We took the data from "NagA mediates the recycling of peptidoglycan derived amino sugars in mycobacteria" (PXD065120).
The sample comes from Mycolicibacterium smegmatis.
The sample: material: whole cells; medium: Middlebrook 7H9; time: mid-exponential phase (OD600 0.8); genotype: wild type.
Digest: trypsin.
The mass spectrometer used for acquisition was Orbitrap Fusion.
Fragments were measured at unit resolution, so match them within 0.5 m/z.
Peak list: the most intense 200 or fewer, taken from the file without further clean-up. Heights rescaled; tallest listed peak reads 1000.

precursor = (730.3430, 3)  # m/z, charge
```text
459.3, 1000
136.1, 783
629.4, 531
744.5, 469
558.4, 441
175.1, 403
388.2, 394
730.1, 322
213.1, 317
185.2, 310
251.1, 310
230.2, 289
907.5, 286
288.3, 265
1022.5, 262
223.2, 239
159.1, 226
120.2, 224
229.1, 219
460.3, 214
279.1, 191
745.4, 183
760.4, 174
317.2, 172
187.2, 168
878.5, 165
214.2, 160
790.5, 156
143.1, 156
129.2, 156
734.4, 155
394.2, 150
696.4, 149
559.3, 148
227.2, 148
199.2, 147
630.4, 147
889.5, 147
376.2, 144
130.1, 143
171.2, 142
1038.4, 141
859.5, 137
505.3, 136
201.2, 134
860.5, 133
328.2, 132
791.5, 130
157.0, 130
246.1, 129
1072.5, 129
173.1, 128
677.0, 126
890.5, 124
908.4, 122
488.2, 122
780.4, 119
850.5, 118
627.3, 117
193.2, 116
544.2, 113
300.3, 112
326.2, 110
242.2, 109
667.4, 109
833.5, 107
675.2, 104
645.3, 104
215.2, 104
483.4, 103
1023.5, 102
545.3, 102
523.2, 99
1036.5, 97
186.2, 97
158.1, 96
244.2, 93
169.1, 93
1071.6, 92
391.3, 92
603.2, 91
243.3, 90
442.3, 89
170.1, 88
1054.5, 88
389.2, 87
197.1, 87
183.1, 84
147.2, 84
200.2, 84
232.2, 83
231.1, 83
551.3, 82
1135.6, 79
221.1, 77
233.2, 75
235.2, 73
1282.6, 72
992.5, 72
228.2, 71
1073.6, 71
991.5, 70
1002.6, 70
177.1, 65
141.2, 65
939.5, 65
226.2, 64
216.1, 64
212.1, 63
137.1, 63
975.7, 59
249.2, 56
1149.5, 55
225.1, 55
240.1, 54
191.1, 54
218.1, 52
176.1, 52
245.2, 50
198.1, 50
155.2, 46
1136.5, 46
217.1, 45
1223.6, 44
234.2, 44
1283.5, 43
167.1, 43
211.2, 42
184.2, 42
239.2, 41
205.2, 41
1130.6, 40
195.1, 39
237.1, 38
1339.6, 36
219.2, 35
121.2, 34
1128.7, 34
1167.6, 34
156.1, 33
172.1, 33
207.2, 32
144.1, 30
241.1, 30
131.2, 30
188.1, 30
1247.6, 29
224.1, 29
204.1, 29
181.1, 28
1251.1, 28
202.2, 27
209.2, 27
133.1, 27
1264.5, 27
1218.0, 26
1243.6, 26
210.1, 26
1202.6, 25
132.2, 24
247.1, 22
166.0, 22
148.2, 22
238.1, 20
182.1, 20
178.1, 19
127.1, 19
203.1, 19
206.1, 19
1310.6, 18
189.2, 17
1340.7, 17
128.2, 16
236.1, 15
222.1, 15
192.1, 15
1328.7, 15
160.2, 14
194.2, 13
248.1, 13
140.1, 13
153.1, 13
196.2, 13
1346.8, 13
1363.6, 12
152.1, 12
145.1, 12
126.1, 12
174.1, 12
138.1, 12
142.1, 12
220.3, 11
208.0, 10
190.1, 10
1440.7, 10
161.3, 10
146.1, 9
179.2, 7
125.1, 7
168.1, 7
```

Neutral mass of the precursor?
2188.007 Da, calculated as (m/z − 1.00728) × 3.

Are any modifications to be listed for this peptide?
Negative.

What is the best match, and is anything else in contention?
SYGTNPETGFLDYDAVAAAAR
Assignment confidence: 99%
Not ruled out: none found

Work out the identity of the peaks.
mz,ion
175.1,y(1)
246.1,y(2)
317.2,y(3)
159.1,y(3)(2+)
388.2,y(4)
459.3,y(5)
230.2,y(5)(2+)
558.4,y(6)
629.4,y(7)
744.5,y(8)
1022.5,y(10)
1135.6,y(11)
1339.6,y(13)
1440.7,y(14)
251.1,b(2)
523.2,b(5)
850.5,b(8)
1054.5,b(10)
1167.6,b(11)
1282.6,b(12)
229.1,y(2)-NH3
505.3,b(5)-H2O
1149.5,b(11)-H2O
223.2,a(2)
889.5,y(9)-H2O or b(9)-H2O
907.5,y(9) or b(9)
120.2,imm F
136.1,imm Y
389.2,y(4) isotope
460.3,y(5) isotope
559.3,y(6) isotope
630.4,y(7) isotope
745.4,y(8) isotope
1023.5,y(10) isotope
1136.5,y(11) isotope
1283.5,b(12) isotope
1340.7,y(13) isotope